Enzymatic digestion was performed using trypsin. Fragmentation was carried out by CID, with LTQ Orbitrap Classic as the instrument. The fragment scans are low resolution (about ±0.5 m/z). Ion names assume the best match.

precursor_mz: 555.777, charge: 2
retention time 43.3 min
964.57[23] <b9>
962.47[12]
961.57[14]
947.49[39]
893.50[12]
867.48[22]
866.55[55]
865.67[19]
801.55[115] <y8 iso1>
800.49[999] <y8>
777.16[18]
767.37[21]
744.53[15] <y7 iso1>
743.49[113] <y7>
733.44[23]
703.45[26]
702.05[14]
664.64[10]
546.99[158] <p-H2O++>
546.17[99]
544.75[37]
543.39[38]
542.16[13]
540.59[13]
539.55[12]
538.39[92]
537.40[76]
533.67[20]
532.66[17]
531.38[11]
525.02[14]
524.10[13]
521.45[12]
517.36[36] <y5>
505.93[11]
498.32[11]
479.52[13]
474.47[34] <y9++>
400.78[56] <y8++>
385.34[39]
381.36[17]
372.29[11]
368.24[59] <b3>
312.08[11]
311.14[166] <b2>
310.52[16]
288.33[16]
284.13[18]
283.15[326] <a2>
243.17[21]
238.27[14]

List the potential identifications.
YFGPEGELAK
Confidence in the match: 0.99

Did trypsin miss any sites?
None present.

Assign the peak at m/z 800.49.
The ion observed at m/z 800.49 is y8. It represents the last 8 residues (GPEGELAK), charge 1+.

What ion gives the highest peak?
The signal at m/z 800.49 is annotated y8: the last 8 residues (GPEGELAK), charge 1+.